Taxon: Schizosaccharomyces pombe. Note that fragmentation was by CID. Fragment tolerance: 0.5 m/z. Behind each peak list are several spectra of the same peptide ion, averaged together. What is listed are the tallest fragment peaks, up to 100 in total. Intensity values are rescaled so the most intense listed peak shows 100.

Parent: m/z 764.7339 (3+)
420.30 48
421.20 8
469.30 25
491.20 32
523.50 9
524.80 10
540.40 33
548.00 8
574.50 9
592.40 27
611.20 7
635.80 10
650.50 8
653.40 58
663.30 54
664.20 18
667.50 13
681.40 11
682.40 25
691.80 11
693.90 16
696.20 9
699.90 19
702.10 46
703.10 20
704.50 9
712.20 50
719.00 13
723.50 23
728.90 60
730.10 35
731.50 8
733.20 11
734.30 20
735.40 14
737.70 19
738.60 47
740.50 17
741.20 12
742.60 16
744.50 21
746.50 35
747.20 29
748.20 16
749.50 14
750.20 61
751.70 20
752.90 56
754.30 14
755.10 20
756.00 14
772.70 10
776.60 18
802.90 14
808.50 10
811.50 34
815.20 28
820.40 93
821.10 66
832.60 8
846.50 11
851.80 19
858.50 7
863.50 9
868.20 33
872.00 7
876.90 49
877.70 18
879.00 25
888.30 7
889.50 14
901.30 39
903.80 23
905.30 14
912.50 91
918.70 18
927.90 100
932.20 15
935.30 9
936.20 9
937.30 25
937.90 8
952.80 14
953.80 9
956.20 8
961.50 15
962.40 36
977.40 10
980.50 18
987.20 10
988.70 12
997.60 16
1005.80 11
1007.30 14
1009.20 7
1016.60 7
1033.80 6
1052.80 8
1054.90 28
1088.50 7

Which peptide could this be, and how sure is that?
AINAVAINPFNDYLLATASADK
ID confidence: 99%
Alternative assignments: none close

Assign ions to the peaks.
420.30 y(4) | 421.20 y(4)+i | 469.30 b(5) | 491.20 y(5) | 540.40 b(6) | 653.40 b(7) | 663.30 y(7) | 664.20 y(7)+i | 820.40 y(15)(2+) | 846.50 b(9)-18 | 876.90 y(16)(2+) | 889.50 y(9) | 901.30 b(17)(2+) | 912.50 y(17)(2+) | 962.40 y(18)(2+) | 980.50 b(19)(2+) | 997.60 y(19)(2+)